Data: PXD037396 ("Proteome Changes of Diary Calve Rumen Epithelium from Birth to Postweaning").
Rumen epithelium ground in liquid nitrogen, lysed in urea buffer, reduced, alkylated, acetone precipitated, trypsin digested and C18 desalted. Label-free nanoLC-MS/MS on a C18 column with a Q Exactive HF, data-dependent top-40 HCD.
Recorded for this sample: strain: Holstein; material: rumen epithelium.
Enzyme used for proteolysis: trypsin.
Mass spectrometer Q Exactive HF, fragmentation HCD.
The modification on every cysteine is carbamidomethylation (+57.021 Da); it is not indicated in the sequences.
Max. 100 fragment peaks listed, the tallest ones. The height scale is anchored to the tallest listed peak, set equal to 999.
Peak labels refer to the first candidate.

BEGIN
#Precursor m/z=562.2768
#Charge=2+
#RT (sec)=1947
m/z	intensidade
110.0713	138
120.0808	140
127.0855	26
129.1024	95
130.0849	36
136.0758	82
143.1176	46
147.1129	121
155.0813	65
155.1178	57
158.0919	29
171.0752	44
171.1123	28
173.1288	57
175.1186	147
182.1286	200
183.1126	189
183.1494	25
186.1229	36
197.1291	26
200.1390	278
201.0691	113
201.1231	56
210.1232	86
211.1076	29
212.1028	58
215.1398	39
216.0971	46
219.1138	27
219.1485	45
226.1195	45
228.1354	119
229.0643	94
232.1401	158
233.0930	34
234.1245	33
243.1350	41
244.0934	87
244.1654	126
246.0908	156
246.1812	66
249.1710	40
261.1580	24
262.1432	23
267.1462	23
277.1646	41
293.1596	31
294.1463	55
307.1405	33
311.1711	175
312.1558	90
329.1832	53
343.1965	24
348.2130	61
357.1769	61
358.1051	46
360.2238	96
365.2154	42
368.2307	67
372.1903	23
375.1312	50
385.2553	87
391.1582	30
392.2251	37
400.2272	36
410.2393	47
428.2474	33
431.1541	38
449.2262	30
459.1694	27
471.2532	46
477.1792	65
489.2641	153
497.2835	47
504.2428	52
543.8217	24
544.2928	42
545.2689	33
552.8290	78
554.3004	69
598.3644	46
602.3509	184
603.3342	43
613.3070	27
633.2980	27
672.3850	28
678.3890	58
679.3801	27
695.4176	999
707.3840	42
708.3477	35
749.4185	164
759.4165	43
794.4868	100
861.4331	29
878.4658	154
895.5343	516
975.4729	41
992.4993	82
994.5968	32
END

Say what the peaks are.
* 147.1129 = y1
* 246.1812 = y2
* 360.2238 = y3
* 489.2641 = y4
* 602.3509 = y5
* 749.4185 = y6
* 878.4658 = y7
* 992.4993 = y8
* 246.0908 = b2
* 375.1312 = b3
* 129.1024 = y1-H2O
* 130.0849 = y1-NH3
* 343.1965 = y3-NH3
* 471.2532 = y4-H2O
* 861.4331 = y7-NH3
* 975.4729 = y8-NH3
* 229.0643 = b2-NH3
* 358.1051 = b3-NH3
* 357.1769 = int LEN
* 391.1582 = int NEF
* 504.2428 = int NEFL
* 120.0808 = imm. F

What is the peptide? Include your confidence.
MNEFLENVK [0.99]
Probably mixed in: QVTVPNVPIR [z=2] - y1 175.1186, b2 228.1354, b3 329.1832, y3 385.2553, b4 428.2474, y5 598.3644, y6 695.4176, y7 794.4868, y8 895.5343